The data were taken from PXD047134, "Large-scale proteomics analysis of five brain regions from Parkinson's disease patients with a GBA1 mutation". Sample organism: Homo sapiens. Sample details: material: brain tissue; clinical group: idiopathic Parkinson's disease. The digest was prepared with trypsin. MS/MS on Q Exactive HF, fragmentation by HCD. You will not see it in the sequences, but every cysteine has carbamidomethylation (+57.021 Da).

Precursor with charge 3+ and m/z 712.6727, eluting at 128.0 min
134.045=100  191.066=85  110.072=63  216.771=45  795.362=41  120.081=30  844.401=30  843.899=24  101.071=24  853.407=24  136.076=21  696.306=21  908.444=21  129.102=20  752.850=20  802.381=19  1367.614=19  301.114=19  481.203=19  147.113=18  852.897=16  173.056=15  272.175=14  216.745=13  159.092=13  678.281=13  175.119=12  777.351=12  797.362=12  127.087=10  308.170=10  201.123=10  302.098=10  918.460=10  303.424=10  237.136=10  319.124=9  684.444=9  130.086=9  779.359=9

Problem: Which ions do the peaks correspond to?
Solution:
* 134.045 = y1 +D
* 191.066 = y2 +G
* 319.124 = y3 +Q
* 481.203 = b4
* 696.306 = b6 +SQ
* 795.362 = b7 +V
* 908.444 = b8 +I
* 1367.614 = b12
* 752.850 = b13^2 +H
* 802.381 = b14^2 +V
* 852.897 = b15^2 +T
* 173.056 = y2-H2O
* 301.114 = y3-H2O
* 302.098 = y3-NH3
* 678.281 = b6-H2O
* 777.351 = b7-H2O
* 843.899 = b15-H2O^2
* 844.401 = b15-NH3^2
* 201.123 = int VT
* 237.136 = int VH
* 308.170 = int VAH
* 101.071 = immonium Q
* 110.072 = immonium H

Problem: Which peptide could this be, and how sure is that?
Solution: EDVHSQVICEVAHVTLQGD
P(correct): 0.99

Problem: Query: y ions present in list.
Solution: y1, y2 and y3.

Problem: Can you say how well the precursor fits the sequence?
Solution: Against the calculated m/z of 712.6724, the error is +0.4 ppm.

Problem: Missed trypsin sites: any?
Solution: It has none.

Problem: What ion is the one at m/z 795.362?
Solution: m/z 795.362 is assigned as b7, that is, the first 7 residues (EDVHSQV), charge 1+.